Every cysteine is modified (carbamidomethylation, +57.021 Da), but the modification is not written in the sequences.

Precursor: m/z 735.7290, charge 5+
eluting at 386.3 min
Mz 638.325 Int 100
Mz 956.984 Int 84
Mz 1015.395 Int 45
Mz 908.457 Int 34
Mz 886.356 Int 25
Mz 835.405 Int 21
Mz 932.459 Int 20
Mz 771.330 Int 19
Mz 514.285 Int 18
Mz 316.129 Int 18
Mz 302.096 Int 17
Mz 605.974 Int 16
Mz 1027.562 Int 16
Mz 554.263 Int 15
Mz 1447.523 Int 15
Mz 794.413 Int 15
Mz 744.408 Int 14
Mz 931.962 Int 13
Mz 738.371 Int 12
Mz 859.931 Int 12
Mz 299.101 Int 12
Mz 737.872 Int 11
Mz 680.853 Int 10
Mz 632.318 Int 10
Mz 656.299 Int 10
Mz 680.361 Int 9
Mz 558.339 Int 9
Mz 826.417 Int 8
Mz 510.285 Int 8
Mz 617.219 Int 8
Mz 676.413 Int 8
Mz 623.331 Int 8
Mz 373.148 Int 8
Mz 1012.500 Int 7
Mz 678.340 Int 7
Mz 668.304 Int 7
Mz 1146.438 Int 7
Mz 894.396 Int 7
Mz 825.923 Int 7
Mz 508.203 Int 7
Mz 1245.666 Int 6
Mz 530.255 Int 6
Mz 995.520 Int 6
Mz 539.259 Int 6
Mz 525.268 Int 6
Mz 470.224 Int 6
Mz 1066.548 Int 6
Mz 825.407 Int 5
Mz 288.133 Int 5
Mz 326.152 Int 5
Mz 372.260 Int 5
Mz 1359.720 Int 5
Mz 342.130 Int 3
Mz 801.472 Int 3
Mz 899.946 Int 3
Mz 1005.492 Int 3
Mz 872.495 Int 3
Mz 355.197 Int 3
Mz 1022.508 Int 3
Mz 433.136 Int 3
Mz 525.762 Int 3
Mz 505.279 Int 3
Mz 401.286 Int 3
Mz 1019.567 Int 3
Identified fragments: 372.260 (y3 +KPK); 558.339 (y4 +W); 744.408 (y6 +GE); 872.495 (y7 +K); 1019.567 (y8 +F); 510.285 (y8²⁺); 1245.666 (y10 +PE); 623.331 (y10²⁺); 680.361 (y11²⁺ +N); 737.872 (y12²⁺ +D); 794.413 (y13²⁺ +I); 859.931 (y14²⁺ +M); 908.457 (y15²⁺ +P); 605.974 (y15³⁺); 956.984 (y16²⁺ +P); 638.325 (y16³⁺); 355.197 (b3 +KPE); 470.224 (b4 +D); 656.299 (b5 +W); 771.330 (b6 +D); 886.356 (b7 +D); 1015.395 (b8 +E); 508.203 (b8²⁺); 1146.438 (b9 +M); 1447.523 (b12 +DGE); 899.946 (y15-NH3²⁺); 1012.500 (y17-H2O²⁺); 288.133 (internal-EW-CO); 302.096 (internal-DGE); 316.129 (internal-EW); 326.152 (internal-PPM); 342.130 (internal-PED); 373.148 (internal-GEW); 433.136 (internal-EMDG); 554.263 (internal-PPMID); 668.304 (internal-PPMIDN); 738.371 (y12²⁺ 13C)
Candidates:
1. KPEDWDDEMDGEWEPPMIDNPEFKGEWKPK - 99%
PTMs: none; Calculated monoisotopic mass: 3673.6018 Da; Bonds covered: 20 of 29; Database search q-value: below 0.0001; From protein: Calreticulin (TRIADDRAFT_63359, B3S3X6); Location: 249-278; Neutral mass: 3673.609 Da
Another precursor seems to contribute: KDFSTVFLGANPEAIDLLEK (3+), giving 678.340 (b6); 801.472 (y7); 825.407 (b7); 995.520 (b9); 1027.562 (y9); 1066.548 (b10)

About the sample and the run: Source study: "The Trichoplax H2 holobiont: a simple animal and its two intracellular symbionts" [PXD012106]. The biological material was derived from Trichoplax sp. H2. The sample: material: whole animals. Proteins were digested with trypsin. Spectra were acquired by HCD fragmentation; the instrument was Q Exactive.